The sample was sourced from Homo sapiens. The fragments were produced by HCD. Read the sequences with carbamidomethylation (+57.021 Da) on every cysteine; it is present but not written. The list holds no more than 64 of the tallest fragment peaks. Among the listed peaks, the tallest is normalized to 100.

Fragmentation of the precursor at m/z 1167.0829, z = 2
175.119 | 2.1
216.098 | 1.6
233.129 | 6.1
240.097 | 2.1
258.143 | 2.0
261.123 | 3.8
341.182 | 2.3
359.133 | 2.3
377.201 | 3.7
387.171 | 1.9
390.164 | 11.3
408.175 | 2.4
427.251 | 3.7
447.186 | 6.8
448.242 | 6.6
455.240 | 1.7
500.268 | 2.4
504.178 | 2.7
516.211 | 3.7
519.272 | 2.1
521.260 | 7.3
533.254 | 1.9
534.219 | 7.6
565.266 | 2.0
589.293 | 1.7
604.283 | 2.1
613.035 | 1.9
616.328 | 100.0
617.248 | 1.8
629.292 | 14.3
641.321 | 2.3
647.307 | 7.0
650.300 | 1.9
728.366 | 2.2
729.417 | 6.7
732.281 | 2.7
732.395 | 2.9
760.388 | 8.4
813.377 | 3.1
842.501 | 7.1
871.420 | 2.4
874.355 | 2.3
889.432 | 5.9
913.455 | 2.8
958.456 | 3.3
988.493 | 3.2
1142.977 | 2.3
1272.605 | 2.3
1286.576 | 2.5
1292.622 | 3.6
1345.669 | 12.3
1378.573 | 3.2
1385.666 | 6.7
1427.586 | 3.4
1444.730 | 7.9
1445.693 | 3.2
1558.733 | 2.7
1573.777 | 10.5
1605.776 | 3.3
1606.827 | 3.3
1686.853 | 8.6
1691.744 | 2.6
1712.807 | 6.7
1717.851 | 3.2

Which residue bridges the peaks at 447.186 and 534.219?
The spacing of 87.033 matches serine (S), whose residue mass is 87.032.

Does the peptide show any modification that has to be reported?
No, none.

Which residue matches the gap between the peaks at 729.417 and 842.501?
Between the peaks lies a gap of 113.084, matching leucine or isoleucine (L/I), for which the residue mass is 113.084.

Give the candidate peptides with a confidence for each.
PYEGSILEVDCDILIPAATEK, 99%

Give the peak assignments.
233.13  a2
258.14  y2-H2O
261.12  b2
341.18  int. PAAT
377.20  y3
390.16  b3
447.19  b4
448.24  y4
504.18  int. EVDC
516.21  b5-H2O
519.27  y5
534.22  b5
616.33  y6
629.29  b6-H2O
647.31  b6
729.42  y7
732.40  a7
760.39  b7
842.50  y8
871.42  b8-H2O
889.43  b8
988.49  b9
1345.67  y12
1378.57  b12
1444.73  y13
1573.78  y14
1686.85  y15
1717.85  b15